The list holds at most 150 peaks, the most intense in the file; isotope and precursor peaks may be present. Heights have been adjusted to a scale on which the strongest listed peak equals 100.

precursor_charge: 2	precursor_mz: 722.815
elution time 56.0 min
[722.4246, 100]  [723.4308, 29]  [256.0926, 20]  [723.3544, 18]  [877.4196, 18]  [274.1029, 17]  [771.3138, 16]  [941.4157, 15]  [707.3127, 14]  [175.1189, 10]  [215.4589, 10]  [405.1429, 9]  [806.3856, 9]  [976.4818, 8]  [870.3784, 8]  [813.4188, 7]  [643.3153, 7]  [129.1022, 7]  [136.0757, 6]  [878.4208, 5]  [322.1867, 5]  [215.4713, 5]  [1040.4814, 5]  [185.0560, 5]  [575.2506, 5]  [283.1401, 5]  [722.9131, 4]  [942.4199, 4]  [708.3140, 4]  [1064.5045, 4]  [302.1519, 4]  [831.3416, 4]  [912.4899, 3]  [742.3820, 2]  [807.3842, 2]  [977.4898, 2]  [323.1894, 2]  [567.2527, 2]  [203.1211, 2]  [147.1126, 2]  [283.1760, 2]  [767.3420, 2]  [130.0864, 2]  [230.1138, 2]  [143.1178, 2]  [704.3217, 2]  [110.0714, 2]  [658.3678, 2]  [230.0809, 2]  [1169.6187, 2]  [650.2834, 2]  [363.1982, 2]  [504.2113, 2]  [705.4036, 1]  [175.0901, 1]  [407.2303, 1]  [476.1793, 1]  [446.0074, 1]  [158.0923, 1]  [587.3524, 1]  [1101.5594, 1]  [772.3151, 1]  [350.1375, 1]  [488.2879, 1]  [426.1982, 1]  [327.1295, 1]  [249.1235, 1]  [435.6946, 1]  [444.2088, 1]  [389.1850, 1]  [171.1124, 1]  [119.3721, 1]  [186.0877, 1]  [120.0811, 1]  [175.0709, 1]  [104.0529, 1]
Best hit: DSAMVAVGM[Oxidation]GM[Oxidation]TSR (secure, 99%)
Modifications: oxidation on M9 and oxidation on M11
Backbone bonds with an ion: 8 of 13
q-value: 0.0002
Observed mass: 1443.615 Da
Order taken from the database: D1-A3, G8-M9, G10-M11, T12-S13
Annotation: 175.1189 -> y1, 363.1982 -> y3, 567.2527 -> y5, 771.3138 -> y7, 870.3784 -> y8, 435.6946 -> y8(2+), 941.4157 -> y9, 1040.4814 -> y10, 274.1029 -> b3, 405.1429 -> b4, 504.2113 -> b5, 575.2506 -> b6, 158.0923 -> y1-17, 707.3127 -> y7-64, 806.3856 -> y8-64, 877.4196 -> y9-64, 976.4818 -> y10-64, 185.0560 -> b2-18, 256.0926 -> b3-18, 175.0709 -> a2, 143.1178 -> int. VA-28, 171.1124 -> int. VA, 302.1519 -> int. AMV, 389.1850 -> int. SAMV, 104.0529 -> M immonium, 708.3140 -> y7-64 iso1, 772.3151 -> y7 iso1, 807.3842 -> y8-64 iso1, 878.4208 -> y9-64 iso1, 942.4199 -> y9 iso1, 977.4898 -> y10-64 iso1

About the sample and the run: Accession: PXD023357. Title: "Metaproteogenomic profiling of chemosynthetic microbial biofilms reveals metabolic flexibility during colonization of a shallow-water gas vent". Experimental condition: organism: microbial mat metagenome (Epsilon- and Gammaproteobacteria); material: filamentous microbial biofilm; setting: shallow-water marine gas vent, about 3 m depth; extract: total protein, Laemmli buffer and urea, in-gel trypsin digest; method: label-free nanoLC-MS/MS, C18, Q Exactive HF, data-dependent acquisition. Proteins were proteolysed with trypsin.